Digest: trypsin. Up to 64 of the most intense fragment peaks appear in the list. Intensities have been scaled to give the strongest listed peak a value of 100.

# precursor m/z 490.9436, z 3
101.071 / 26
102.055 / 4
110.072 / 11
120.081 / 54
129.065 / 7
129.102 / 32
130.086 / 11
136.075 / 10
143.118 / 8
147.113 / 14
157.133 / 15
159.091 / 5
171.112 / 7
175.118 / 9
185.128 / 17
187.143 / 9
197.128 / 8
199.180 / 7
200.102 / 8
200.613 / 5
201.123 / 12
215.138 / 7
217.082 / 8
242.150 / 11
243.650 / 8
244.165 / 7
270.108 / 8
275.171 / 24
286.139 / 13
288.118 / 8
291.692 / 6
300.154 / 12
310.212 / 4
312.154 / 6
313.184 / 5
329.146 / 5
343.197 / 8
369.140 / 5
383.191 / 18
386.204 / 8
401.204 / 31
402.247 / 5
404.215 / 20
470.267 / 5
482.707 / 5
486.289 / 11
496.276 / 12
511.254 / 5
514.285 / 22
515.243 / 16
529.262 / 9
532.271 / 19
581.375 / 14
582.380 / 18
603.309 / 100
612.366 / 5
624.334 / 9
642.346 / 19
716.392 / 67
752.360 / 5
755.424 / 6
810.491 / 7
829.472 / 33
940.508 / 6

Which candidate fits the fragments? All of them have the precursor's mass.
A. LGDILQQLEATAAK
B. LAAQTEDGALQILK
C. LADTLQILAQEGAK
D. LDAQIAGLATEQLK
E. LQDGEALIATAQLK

Pick C, LADTLQILAQEGAK. Tally of matched b and y ions: 3 for A, 3 for B, 13 for C, 2 for D and 2 for E.

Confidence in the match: firm, 99%
Peaks accounted for: 147.113 y1 +K, 275.171 y3 +GA, 404.215 y4 +E, 532.271 y5 +Q, 603.309 y6 +A, 716.392 y7 +L, 829.472 y8 +I, 185.128 b2 +LA, 300.154 b3 +D, 401.204 b4 +T, 514.285 b5 +L, 642.346 b6 +Q, 755.424 b7 +I, 129.102 y1-18, 130.086 y1-17, 201.123 y2-17, 386.204 y4-18, 515.243 y5-17, 940.508 y9-17, 470.267 y9-18^2, 383.191 b4-18, 496.276 b5-18, 624.334 b6-18, 157.133 a2, 486.289 a5, 129.065 int GA, 187.143 int TL-28, 197.128 int TL-18, 200.102 int AQ, 215.138 int TL, 217.082 int DT, 242.150 int LQ, 270.108 int ADT-18, 288.118 int ADT, 313.184 int LAQ, 329.146 int AQE, 343.197 int TLQ, 101.071 immonium Q, 102.055 immonium E